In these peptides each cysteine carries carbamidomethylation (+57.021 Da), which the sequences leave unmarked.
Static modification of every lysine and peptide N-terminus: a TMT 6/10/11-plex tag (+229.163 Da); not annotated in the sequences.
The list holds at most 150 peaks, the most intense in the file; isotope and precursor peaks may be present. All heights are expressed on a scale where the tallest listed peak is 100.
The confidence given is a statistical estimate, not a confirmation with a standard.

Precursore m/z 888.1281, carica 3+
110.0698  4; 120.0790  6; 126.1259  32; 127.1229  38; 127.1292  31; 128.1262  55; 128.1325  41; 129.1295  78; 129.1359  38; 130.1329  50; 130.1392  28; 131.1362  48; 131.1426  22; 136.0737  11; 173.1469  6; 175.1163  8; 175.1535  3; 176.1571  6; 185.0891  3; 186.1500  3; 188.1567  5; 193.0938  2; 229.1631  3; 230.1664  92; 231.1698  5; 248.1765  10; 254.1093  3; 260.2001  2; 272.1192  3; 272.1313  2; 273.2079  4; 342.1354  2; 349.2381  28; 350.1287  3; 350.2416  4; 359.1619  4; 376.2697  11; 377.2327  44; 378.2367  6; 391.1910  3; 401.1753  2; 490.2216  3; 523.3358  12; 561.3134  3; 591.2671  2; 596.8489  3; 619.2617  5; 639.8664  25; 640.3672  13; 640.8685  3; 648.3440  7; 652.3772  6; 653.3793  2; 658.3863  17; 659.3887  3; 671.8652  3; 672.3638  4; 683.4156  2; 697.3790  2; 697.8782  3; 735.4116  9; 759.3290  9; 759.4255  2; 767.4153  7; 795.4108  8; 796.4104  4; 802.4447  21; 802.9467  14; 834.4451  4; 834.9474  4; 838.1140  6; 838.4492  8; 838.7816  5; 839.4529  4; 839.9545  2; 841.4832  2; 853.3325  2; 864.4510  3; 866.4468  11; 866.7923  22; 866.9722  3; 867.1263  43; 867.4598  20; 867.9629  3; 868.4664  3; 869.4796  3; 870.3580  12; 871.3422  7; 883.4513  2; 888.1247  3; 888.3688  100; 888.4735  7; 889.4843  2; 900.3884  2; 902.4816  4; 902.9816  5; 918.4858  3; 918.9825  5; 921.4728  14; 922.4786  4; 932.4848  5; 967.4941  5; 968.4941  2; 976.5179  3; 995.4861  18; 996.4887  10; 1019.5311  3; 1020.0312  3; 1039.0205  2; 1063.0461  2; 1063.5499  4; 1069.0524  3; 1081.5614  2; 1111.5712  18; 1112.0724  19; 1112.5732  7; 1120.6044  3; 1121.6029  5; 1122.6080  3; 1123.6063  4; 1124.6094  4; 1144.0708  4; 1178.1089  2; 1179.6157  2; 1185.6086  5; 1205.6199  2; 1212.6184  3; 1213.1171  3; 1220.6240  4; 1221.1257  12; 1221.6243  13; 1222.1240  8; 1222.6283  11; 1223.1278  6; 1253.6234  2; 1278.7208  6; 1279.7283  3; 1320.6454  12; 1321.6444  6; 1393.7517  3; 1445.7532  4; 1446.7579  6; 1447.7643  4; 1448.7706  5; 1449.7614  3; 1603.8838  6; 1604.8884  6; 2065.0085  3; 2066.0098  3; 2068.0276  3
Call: FPSSFAEPLDKGEM[Oxidation]EFK (secure, 99%)
Modified residues: oxidation on M14
Elemental formula: C114[13C]12H191N22[15N]3O35S
Calculated mass: 2661.3969 Da
Precursor mass error: -12.9 ppm
Intensity explained: 68%
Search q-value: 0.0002
Protein match: Microtubule-associated protein 2 (Map2, P20357)
Measured neutral mass: 2661.362 Da
Order not fixed by the main ion series: P2-S3, P8-L9, K11-E13
Labelled peaks: 120.0790 [immonium F], 126.1259 [tag reporter], 127.1229 [tag reporter], 127.1292 [tag reporter], 128.1262 [tag reporter], 128.1325 [tag reporter], 129.1295 [tag reporter], 129.1359 [tag reporter], 130.1329 [tag reporter], 130.1392 [tag reporter], 131.1362 [tag reporter], 131.1426 [tag reporter], 230.1664 [intact tag], 231.1698 [intact tag isotope], 254.1093 [int. PSS-H2O], 272.1192 [int. PSS], 349.2381 [a1], 350.2416 [a1 isotope], 376.2697 [y1], 377.2327 [b1], 378.2367 [b1 isotope], 490.2216 [int. PSSFA], 523.3358 [y2], 561.3134 [b3], 619.2617 [int. PSSFAE], 639.8664 [y7-CH4SO++], 640.3672 [y7-CH4SO++ isotope], 640.8685 [y7-CH4SO++ 2nd isotope], 648.3440 [b4], 652.3772 [y3], 653.3793 [y3 isotope], 671.8652 [y7++], 672.3638 [y7++ isotope], 683.4156 [int. PLDK], 735.4116 [y4-CH4SO], 767.4153 [a5], 795.4108 [b5], 796.4104 [b5 isotope], 802.4447 [y10-CH4SO++], 802.9467 [y10-CH4SO++ isotope], 834.4451 [y10++], 834.9474 [y10++ isotope], 838.4492 [a6], 839.4529 [a6 isotope], 864.4510 [y5-CH4SO], 866.4468 [b6], 866.7923 [parent-CH4SO+++], 867.1263 [parent-CH4SO+++ isotope], 867.4598 [parent-CH4SO+++ 2nd isotope], 869.4796 [int. PLDKGE], 888.1247 [parent+++], 921.4728 [y6-CH4SO], 922.4786 [y6-CH4SO isotope], 932.4848 [b13++], 967.4941 [a7], 968.4941 [a7 isotope], 995.4861 [b7], 996.4887 [b7 isotope], 1205.6199 [b9], 1278.7208 [y7-CH4SO], 1279.7283 [y7-CH4SO isotope], 1320.6454 [b10], 1321.6444 [b10 isotope], 1393.7517 [y8-CH4SO], 1603.8838 [y10-CH4SO], 1604.8884 [y10-CH4SO isotope]

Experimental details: Taxon: Mus musculus. Sample conditions: run type: fraction series; material: striatum; mixed conditions: vehicle + L-dopa and sitagliptin + L-dopa; fraction: fraction 07. Digestion: trypsin. Note that the data were acquired on Orbitrap Exploris 240 with HCD fragmentation.